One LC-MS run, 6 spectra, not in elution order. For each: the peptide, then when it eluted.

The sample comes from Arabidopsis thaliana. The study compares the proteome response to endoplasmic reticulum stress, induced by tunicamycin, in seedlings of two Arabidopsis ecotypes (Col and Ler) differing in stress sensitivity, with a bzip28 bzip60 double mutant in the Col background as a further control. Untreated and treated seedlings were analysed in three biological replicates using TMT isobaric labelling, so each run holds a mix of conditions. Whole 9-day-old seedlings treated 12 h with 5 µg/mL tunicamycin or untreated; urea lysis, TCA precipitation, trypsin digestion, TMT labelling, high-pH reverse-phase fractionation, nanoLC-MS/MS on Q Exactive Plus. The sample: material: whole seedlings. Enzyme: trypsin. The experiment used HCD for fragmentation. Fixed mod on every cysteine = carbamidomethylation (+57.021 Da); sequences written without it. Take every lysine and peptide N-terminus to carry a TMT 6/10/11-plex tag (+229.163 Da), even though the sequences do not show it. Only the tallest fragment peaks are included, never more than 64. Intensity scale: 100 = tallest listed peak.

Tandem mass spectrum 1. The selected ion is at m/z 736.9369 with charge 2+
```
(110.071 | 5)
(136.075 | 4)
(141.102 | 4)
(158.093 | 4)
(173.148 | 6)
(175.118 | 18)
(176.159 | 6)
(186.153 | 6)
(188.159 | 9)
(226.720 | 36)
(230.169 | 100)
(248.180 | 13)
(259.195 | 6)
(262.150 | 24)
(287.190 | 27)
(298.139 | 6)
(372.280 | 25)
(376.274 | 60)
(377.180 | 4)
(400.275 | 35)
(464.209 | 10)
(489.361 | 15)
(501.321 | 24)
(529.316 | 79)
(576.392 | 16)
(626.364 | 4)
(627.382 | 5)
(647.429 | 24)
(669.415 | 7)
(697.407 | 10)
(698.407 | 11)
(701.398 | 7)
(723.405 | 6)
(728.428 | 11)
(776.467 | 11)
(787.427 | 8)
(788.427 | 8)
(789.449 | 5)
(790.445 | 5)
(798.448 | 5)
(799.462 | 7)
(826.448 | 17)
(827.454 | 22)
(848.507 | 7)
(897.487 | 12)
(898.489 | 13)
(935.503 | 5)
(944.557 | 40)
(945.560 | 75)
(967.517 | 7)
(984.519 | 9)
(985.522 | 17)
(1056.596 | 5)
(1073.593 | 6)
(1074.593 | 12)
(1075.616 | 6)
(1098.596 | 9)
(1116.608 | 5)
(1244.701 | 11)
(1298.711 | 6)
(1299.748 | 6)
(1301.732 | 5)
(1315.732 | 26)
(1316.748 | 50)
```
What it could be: {"GLEPAEASIK": "99%"}
Fragment annotation:
```
(110.071 | 5) [none]
(136.075 | 4) [none]
(141.102 | 4) [none]
(158.093 | 4) [none]
(173.148 | 6) [none]
(175.118 | 18) [none]
(176.159 | 6) [none]
(186.153 | 6) [none]
(188.159 | 9) [none]
(226.720 | 36) [none]
(230.169 | 100) [tag ion]
(248.180 | 13) [none]
(259.195 | 6) [a1]
(262.150 | 24) [none]
(287.190 | 27) [b1]
(298.139 | 6) [int EPA]
(372.280 | 25) [a2]
(376.274 | 60) [y1]
(377.180 | 4) [none]
(400.275 | 35) [b2]
(464.209 | 10) [none]
(489.361 | 15) [y2]
(501.321 | 24) [a3]
(529.316 | 79) [b3]
(576.392 | 16) [y3]
(626.364 | 4) [b4]
(627.382 | 5) [none]
(647.429 | 24) [y4]
(669.415 | 7) [a5]
(697.407 | 10) [b5]
(698.407 | 11) [none]
(701.398 | 7) [none]
(723.405 | 6) [none]
(728.428 | 11) [precursor-NH3++]
(776.467 | 11) [y5]
(787.427 | 8) [none]
(788.427 | 8) [none]
(789.449 | 5) [none]
(790.445 | 5) [none]
(798.448 | 5) [a6]
(799.462 | 7) [none]
(826.448 | 17) [b6]
(827.454 | 22) [none]
(848.507 | 7) [none]
(897.487 | 12) [b7]
(898.489 | 13) [b7 isotope]
(935.503 | 5) [none]
(944.557 | 40) [y7]
(945.560 | 75) [none]
(967.517 | 7) [none]
(984.519 | 9) [b8]
(985.522 | 17) [none]
(1056.596 | 5) [none]
(1073.593 | 6) [y8]
(1074.593 | 12) [none]
(1075.616 | 6) [none]
(1098.596 | 9) [none]
(1116.608 | 5) [none]
(1244.701 | 11) [none]
(1298.711 | 6) [none]
(1299.748 | 6) [none]
(1301.732 | 5) [none]
(1315.732 | 26) [none]
(1316.748 | 50) [none]
```
Retention time: 20.2 min

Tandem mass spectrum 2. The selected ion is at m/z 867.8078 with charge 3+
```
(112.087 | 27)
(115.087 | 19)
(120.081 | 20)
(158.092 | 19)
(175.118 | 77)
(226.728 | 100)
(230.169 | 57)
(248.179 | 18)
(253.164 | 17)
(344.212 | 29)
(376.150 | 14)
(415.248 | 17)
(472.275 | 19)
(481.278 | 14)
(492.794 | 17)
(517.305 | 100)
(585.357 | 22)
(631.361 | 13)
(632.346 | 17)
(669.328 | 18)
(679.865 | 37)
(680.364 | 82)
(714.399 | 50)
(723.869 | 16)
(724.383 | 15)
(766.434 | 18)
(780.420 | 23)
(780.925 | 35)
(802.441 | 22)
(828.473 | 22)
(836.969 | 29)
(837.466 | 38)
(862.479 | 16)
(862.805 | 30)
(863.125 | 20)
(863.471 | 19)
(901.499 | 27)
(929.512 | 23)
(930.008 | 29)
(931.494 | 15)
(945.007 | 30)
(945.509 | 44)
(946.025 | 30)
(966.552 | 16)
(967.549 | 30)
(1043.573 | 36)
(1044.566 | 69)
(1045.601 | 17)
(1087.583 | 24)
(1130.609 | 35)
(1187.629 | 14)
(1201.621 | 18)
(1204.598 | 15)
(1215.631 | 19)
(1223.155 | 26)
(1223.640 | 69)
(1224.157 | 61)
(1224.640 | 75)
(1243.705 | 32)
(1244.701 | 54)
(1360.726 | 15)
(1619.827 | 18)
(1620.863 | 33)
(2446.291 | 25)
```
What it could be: {"NAGIELRPYDSILQGIDSLAAR": "98%"}
Fragment annotation:
```
(112.087 | 27) [imm R-NH3]
(115.087 | 19) [none]
(120.081 | 20) [none]
(158.092 | 19) [y1-NH3]
(175.118 | 77) [y1]
(226.728 | 100) [none]
(230.169 | 57) [tag ion]
(248.179 | 18) [none]
(253.164 | 17) [none]
(344.212 | 29) [b1]
(376.150 | 14) [int PYD]
(415.248 | 17) [b2]
(472.275 | 19) [b3]
(481.278 | 14) [none]
(492.794 | 17) [none]
(517.305 | 100) [y5]
(585.357 | 22) [b4]
(631.361 | 13) [none]
(632.346 | 17) [y6]
(669.328 | 18) [none]
(679.865 | 37) [b10++]
(680.364 | 82) [none]
(714.399 | 50) [b5]
(723.869 | 16) [none]
(724.383 | 15) [none]
(766.434 | 18) [none]
(780.420 | 23) [none]
(780.925 | 35) [none]
(802.441 | 22) [y8]
(828.473 | 22) [none]
(836.969 | 29) [none]
(837.466 | 38) [none]
(862.479 | 16) [none]
(862.805 | 30) [none]
(863.125 | 20) [none]
(863.471 | 19) [none]
(901.499 | 27) [none]
(929.512 | 23) [none]
(930.008 | 29) [none]
(931.494 | 15) [none]
(945.007 | 30) [none]
(945.509 | 44) [none]
(946.025 | 30) [none]
(966.552 | 16) [b7-NH3]
(967.549 | 30) [none]
(1043.573 | 36) [y10]
(1044.566 | 69) [none]
(1045.601 | 17) [none]
(1087.583 | 24) [none]
(1130.609 | 35) [none]
(1187.629 | 14) [none]
(1201.621 | 18) [none]
(1204.598 | 15) [none]
(1215.631 | 19) [none]
(1223.155 | 26) [none]
(1223.640 | 69) [none]
(1224.157 | 61) [none]
(1224.640 | 75) [none]
(1243.705 | 32) [b9]
(1244.701 | 54) [none]
(1360.726 | 15) [none]
(1619.827 | 18) [none]
(1620.863 | 33) [none]
(2446.291 | 25) [none]
```
Retention time: 46.2 min

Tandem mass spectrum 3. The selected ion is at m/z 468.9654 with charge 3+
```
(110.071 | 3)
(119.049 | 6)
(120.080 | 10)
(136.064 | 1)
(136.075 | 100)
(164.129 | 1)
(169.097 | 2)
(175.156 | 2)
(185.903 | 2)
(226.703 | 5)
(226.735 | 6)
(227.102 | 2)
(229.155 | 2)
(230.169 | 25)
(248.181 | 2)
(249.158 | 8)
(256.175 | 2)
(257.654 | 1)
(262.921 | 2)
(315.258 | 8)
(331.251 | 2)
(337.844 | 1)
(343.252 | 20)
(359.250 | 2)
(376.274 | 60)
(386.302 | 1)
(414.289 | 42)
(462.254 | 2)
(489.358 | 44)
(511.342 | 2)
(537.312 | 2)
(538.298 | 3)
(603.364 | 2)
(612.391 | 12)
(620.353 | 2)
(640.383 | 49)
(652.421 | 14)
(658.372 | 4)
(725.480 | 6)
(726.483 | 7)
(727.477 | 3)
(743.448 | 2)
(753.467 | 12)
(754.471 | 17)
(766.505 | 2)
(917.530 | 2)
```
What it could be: {"IAPELYLK": "99%"}
Fragment annotation:
```
(110.071 | 3) [none]
(119.049 | 6) [none]
(120.080 | 10) [none]
(136.064 | 1) [none]
(136.075 | 100) [imm Y]
(164.129 | 1) [none]
(169.097 | 2) [int AP]
(175.156 | 2) [none]
(185.903 | 2) [none]
(226.703 | 5) [none]
(226.735 | 6) [none]
(227.102 | 2) [int PE]
(229.155 | 2) [none]
(230.169 | 25) [tag ion]
(248.181 | 2) [none]
(249.158 | 8) [none]
(256.175 | 2) [none]
(257.654 | 1) [none]
(262.921 | 2) [none]
(315.258 | 8) [a1]
(331.251 | 2) [none]
(337.844 | 1) [none]
(343.252 | 20) [b1]
(359.250 | 2) [y1-NH3]
(376.274 | 60) [y1]
(386.302 | 1) [none]
(414.289 | 42) [b2]
(462.254 | 2) [none]
(489.358 | 44) [y2]
(511.342 | 2) [b3]
(537.312 | 2) [none]
(538.298 | 3) [none]
(603.364 | 2) [none]
(612.391 | 12) [a4]
(620.353 | 2) [none]
(640.383 | 49) [b4]
(652.421 | 14) [y3]
(658.372 | 4) [none]
(725.480 | 6) [a5]
(726.483 | 7) [none]
(727.477 | 3) [none]
(743.448 | 2) [none]
(753.467 | 12) [b5]
(754.471 | 17) [none]
(766.505 | 2) [none]
(917.530 | 2) [none]
```
Retention time: 35.0 min

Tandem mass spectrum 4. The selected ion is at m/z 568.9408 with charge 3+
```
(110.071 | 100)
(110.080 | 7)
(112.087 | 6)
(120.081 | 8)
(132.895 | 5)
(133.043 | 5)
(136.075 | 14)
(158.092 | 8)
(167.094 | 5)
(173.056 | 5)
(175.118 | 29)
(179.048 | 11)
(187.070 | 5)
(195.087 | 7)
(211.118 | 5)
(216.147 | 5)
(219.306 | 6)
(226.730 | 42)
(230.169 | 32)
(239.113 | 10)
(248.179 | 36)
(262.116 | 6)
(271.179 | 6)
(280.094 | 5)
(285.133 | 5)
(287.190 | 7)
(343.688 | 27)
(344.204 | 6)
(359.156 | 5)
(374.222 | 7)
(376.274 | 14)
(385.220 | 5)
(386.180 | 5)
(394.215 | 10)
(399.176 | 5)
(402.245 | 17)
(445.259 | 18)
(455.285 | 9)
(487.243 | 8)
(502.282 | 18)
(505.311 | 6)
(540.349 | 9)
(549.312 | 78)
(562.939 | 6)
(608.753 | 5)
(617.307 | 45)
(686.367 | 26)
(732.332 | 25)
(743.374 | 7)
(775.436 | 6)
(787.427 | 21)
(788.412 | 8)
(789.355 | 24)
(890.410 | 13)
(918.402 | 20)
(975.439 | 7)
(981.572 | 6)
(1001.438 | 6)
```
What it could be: {"GSAGDDGETHFNLR": "99%"}
Fragment annotation:
```
(110.071 | 100) [imm H]
(110.080 | 7) [none]
(112.087 | 6) [imm R-NH3]
(120.081 | 8) [imm F]
(132.895 | 5) [none]
(133.043 | 5) [none]
(136.075 | 14) [none]
(158.092 | 8) [y1-NH3]
(167.094 | 5) [none]
(173.056 | 5) [int GD]
(175.118 | 29) [y1]
(179.048 | 11) [none]
(187.070 | 5) [int GE]
(195.087 | 7) [none]
(211.118 | 5) [int TH-CO]
(216.147 | 5) [none]
(219.306 | 6) [none]
(226.730 | 42) [none]
(230.169 | 32) [tag ion]
(239.113 | 10) [int TH]
(248.179 | 36) [none]
(262.116 | 6) [int FN]
(271.179 | 6) [y2-NH3]
(280.094 | 5) [none]
(285.133 | 5) [int HF]
(287.190 | 7) [b1]
(343.688 | 27) [y5++]
(344.204 | 6) [none]
(359.156 | 5) [none]
(374.222 | 7) [b2]
(376.274 | 14) [none]
(385.220 | 5) [y3-NH3]
(386.180 | 5) [int THF]
(394.215 | 10) [y6++]
(399.176 | 5) [int HFN]
(402.245 | 17) [y3]
(445.259 | 18) [b3]
(455.285 | 9) [none]
(487.243 | 8) [y8++]
(502.282 | 18) [b4]
(505.311 | 6) [none]
(540.349 | 9) [none]
(549.312 | 78) [y4]
(562.939 | 6) [precursor-H2O+++]
(608.753 | 5) [none]
(617.307 | 45) [b5]
(686.367 | 26) [y5]
(732.332 | 25) [b6]
(743.374 | 7) [none]
(775.436 | 6) [none]
(787.427 | 21) [y6]
(788.412 | 8) [none]
(789.355 | 24) [b7]
(890.410 | 13) [a8]
(918.402 | 20) [b8]
(975.439 | 7) [none]
(981.572 | 6) [none]
(1001.438 | 6) [b9-H2O]
```
Retention time: 9.8 min

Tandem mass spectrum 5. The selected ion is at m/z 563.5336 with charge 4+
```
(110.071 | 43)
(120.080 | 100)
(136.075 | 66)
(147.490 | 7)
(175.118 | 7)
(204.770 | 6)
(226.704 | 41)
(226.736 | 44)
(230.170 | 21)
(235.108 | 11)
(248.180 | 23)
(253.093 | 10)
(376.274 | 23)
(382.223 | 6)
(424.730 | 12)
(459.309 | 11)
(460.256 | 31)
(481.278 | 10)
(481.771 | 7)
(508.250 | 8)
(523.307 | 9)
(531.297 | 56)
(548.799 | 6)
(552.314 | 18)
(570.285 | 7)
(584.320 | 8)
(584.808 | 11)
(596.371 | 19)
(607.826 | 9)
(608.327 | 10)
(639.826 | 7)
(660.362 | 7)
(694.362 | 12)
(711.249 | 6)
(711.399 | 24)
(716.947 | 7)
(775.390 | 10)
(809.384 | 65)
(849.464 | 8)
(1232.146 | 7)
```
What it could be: {"TEAYDFQAALHDHM[+15.9949]K": "99%"}
Fragment annotation:
```
(110.071 | 43) [imm H]
(120.080 | 100) [imm F]
(136.075 | 66) [imm Y]
(147.490 | 7) [none]
(175.118 | 7) [none]
(204.770 | 6) [none]
(226.704 | 41) [none]
(226.736 | 44) [none]
(230.170 | 21) [tag ion]
(235.108 | 11) [int AY]
(248.180 | 23) [none]
(253.093 | 10) [int HD]
(376.274 | 23) [y1]
(382.223 | 6) [none]
(424.730 | 12) [none]
(459.309 | 11) [y2-CH4SO]
(460.256 | 31) [b2]
(481.278 | 10) [none]
(481.771 | 7) [none]
(508.250 | 8) [none]
(523.307 | 9) [y2]
(531.297 | 56) [b3]
(548.799 | 6) [y7++]
(552.314 | 18) [y8-CH4SO++]
(570.285 | 7) [none]
(584.320 | 8) [y8++]
(584.808 | 11) [none]
(596.371 | 19) [y3-CH4SO]
(607.826 | 9) [none]
(608.327 | 10) [none]
(639.826 | 7) [y9-NH3++]
(660.362 | 7) [y3]
(694.362 | 12) [b4]
(711.249 | 6) [none]
(711.399 | 24) [y4-CH4SO]
(716.947 | 7) [none]
(775.390 | 10) [y4]
(809.384 | 65) [b5]
(849.464 | 8) [none]
(1232.146 | 7) [none]
```
Retention time: 19.2 min

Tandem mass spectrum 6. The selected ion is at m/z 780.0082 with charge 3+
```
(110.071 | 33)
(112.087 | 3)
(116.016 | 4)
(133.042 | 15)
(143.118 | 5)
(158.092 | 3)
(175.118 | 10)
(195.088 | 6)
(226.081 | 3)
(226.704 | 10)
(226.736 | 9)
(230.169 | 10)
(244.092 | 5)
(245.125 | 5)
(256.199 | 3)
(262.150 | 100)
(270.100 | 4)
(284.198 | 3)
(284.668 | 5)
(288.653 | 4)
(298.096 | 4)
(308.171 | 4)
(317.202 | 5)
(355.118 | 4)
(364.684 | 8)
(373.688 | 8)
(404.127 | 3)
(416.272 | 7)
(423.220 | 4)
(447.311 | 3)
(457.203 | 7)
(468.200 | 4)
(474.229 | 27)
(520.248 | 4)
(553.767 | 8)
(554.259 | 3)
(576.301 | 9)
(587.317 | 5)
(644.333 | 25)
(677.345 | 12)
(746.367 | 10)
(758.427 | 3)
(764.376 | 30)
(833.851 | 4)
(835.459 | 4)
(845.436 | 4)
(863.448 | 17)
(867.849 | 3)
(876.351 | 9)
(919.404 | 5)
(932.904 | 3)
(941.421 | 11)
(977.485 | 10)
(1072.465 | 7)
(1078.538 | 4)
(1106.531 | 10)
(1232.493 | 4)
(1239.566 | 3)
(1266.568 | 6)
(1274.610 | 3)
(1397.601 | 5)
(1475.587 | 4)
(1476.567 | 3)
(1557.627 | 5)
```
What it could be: {"SVCTSVNECMCHGIPDSR": "99%"}
Fragment annotation:
```
(110.071 | 33) [imm H]
(112.087 | 3) [imm R-NH3]
(116.016 | 4) [none]
(133.042 | 15) [imm C(cam)]
(143.118 | 5) [none]
(158.092 | 3) [y1-NH3]
(175.118 | 10) [y1]
(195.088 | 6) [int HG]
(226.081 | 3) [int NE-H2O]
(226.704 | 10) [none]
(226.736 | 9) [none]
(230.169 | 10) [tag ion]
(244.092 | 5) [int NE]
(245.125 | 5) [y2-NH3]
(256.199 | 3) [none]
(262.150 | 100) [y2]
(270.100 | 4) [int CH-CO]
(284.198 | 3) [none]
(284.668 | 5) [none]
(288.653 | 4) [none]
(298.096 | 4) [int CH]
(308.171 | 4) [int HGI]
(317.202 | 5) [b1]
(355.118 | 4) [int CHG]
(364.684 | 8) [none]
(373.688 | 8) [none]
(404.127 | 3) [int NEC]
(416.272 | 7) [b2]
(423.220 | 4) [none]
(447.311 | 3) [none]
(457.203 | 7) [y4-NH3]
(468.200 | 4) [int CHGI]
(474.229 | 27) [y4]
(520.248 | 4) [none]
(553.767 | 8) [none]
(554.259 | 3) [none]
(576.301 | 9) [b3]
(587.317 | 5) [y5]
(644.333 | 25) [y6]
(677.345 | 12) [b4]
(746.367 | 10) [b5-H2O]
(758.427 | 3) [none]
(764.376 | 30) [b5]
(833.851 | 4) [none]
(835.459 | 4) [a6]
(845.436 | 4) [b6-H2O]
(863.448 | 17) [b6]
(867.849 | 3) [b13-NH3++]
(876.351 | 9) [b13++]
(919.404 | 5) [none]
(932.904 | 3) [b14++]
(941.421 | 11) [y8]
(977.485 | 10) [b7]
(1072.465 | 7) [y9]
(1078.538 | 4) [a8]
(1106.531 | 10) [b8]
(1232.493 | 4) [y10]
(1239.566 | 3) [none]
(1266.568 | 6) [b9]
(1274.610 | 3) [none]
(1397.601 | 5) [b10]
(1475.587 | 4) [y12]
(1476.567 | 3) [y12 isotope]
(1557.627 | 5) [b11]
```
Retention time: 14.1 min